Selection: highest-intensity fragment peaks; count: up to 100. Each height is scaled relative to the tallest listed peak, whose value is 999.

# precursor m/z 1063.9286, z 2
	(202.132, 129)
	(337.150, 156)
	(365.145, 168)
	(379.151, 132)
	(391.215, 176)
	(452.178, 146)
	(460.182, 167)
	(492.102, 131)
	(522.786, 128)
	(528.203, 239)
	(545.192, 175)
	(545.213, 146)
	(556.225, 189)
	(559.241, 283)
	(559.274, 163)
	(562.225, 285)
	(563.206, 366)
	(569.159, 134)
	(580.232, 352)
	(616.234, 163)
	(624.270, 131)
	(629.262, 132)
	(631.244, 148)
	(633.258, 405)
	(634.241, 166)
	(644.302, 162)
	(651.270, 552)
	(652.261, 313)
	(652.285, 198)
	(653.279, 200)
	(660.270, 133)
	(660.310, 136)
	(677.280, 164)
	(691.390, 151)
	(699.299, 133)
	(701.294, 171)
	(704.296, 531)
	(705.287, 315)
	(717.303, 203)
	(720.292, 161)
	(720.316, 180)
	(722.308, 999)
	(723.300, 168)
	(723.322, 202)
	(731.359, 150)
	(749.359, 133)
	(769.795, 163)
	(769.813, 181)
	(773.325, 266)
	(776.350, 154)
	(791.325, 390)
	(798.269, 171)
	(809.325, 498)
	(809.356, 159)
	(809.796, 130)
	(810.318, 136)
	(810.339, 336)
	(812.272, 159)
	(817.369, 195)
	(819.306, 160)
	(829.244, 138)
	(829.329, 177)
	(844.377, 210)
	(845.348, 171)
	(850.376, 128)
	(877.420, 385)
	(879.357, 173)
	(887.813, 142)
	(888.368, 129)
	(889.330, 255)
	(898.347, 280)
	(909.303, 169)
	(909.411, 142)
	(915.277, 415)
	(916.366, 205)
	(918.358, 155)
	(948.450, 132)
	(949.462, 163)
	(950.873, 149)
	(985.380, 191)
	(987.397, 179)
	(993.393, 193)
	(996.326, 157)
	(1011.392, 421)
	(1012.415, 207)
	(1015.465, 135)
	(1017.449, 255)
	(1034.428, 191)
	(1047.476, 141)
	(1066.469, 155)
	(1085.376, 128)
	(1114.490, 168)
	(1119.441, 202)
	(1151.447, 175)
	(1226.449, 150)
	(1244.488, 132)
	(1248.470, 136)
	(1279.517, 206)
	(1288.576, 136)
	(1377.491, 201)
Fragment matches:
mz,ion
391.22,y4
749.36,y8
877.42,y9 +Q
948.45,y10 +A
365.15,b4
452.18,b5 +S
580.23,b6 +Q
651.27,b7 +A
722.31,b8 +A
1377.49,b14
731.36,y8-18
562.23,b6-18
563.21,b6-17
633.26,b7-18
634.24,b7-17
704.30,b8-18
705.29,b8-17
791.33,b9-98
993.39,b11-98
1151.45,b13-98
1279.52,b14-98
337.15,a4
Possible identities: {"GGSYSQAAS(ph)SN(deam)SAQGSDVSLTA as its M+1 isotope": "probable, 85%", "none of these": "unlikely, 15%"}
Chemical formula: C81H129N24O41P; Explained intensity: 32%; Bonds covered: 9 of 21; Precursor neutral mass: 2125.843 Da (M+1 peak); Residues the ladder does not order: G1-Y4, S9-S12, G15-V18, S19-A22

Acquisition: organism=Homo sapiens. Peptides were produced with trypsin as the protease. The instrument in this experiment was autoflex.